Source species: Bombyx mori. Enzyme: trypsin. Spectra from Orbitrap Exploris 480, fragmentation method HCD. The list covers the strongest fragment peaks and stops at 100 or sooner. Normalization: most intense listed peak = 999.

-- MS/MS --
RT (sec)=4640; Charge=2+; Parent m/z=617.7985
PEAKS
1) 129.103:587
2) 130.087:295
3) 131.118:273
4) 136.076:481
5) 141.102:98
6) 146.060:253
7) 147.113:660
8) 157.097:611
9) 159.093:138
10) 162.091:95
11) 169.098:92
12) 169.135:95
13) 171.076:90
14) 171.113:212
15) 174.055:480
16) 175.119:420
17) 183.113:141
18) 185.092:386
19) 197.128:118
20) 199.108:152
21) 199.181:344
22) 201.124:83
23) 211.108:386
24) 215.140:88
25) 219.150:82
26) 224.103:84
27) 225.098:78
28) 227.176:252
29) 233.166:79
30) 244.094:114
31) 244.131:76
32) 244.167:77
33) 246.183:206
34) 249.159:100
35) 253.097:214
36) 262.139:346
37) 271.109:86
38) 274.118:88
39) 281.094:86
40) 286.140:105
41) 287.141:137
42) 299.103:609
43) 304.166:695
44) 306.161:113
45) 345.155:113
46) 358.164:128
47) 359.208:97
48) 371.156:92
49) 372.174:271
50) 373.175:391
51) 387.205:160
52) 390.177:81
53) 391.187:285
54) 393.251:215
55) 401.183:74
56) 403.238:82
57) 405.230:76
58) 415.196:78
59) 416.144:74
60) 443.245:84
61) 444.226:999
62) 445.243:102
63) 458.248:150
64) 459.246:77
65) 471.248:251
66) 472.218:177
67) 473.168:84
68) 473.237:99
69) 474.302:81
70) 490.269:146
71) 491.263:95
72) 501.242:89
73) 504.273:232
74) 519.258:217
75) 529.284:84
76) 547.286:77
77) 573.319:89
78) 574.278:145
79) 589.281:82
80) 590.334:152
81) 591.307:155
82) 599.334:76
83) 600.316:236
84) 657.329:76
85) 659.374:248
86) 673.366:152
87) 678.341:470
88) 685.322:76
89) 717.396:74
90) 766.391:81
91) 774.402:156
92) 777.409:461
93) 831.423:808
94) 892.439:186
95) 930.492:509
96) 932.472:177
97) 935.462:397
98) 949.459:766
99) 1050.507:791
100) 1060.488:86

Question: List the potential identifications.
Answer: SPTGDVSWVMR (prob. 0.99)

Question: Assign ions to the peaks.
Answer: {"157.097": "a2", "159.093": "imm. W", "175.119": "y1", "185.092": "b2", "286.140": "b3", "306.161": "y2", "371.156": "internal PTGD", "373.175": "internal TGDV", "405.230": "y3", "574.278": "y10^2+", "591.307": "y4", "678.341": "y5", "777.409": "y6", "892.439": "y7", "949.459": "y8", "1050.507": "y9", "1060.488": "b10"}

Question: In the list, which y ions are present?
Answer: y1, y2, y3, y4, y5, y6, y7, y8, y9 and y10.

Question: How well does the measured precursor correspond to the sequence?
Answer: The m/z should be 617.7979 in theory, so the error is +1.0 ppm.